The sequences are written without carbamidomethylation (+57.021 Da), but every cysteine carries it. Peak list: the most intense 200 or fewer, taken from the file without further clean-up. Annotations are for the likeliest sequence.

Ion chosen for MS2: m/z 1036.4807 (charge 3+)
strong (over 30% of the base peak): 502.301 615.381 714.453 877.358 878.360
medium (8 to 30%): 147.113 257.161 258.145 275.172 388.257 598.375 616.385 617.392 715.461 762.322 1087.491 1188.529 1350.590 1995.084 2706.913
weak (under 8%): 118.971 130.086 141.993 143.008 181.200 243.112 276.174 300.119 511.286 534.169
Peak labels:
y1-NH3 130.086
y1 147.113
y2-H2O 257.161
y2-NH3 258.145
y2 275.172
b3 300.119
y3 388.257
y4 502.301
PLTQA internal 511.286
y5 615.381
y5 13C 616.385
y5 13C2 617.392
y6 714.453
y6 13C 715.461
b7 762.322
b8 877.358
b8 13C 878.360
b10 1087.491
b11 1188.529
Assignment: SPDLGEYDPLTQADSDESEDDLVLNLQK with an M+1 precursor - 85%
Modifications: none
Elemental formula: C131H204N32O55
Intensity explained: 85%
Bonds covered: 11 of 27
Species: Homo sapiens
Observed mass: 3106.420 Da (M+1 peak)

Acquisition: The sample is from Homo sapiens. For digestion, trypsin was used. Ion dissociation was performed by HCD.